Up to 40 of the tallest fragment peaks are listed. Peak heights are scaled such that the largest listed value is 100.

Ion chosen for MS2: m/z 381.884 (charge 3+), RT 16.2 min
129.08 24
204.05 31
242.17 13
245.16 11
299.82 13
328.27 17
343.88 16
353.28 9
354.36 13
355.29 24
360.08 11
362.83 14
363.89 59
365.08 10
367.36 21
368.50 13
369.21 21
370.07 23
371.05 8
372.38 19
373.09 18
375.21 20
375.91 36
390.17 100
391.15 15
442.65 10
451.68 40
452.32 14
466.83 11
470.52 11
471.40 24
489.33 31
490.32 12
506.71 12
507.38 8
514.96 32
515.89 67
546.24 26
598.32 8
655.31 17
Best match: IKVQEGVGEGK, probability 0.99
PTMs: none
Molecular formula: C49H86N14O17
Theoretical neutral mass: 1142.6295 Da
Matched intensity: 54%
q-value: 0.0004
Observed mass: 1142.630 Da
Interpreted peaks: y2 (204.05), y4 (390.17), y5 (489.33), y5^2+ (245.16), y6 (546.24), y9^2+ (451.68), y10^2+ (515.89), b2 (242.17), b5 (598.32), b5^2+ (299.82), b6 (655.31), b6^2+ (328.27), y1-H2O (129.08), y4-NH3 (373.09), p-H2O^3+ (375.91), y4 M+1 (391.15), y5 M+1 (490.32)

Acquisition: Conditions of this sample: run type: standard; material: synthetic tryptic peptide pool. The instrument was Orbitrap Fusion ETD, and the fragmentation method was CID. Fragment masses are of low resolution, good to about 0.5 m/z. Origin: chemical peptide synthesis.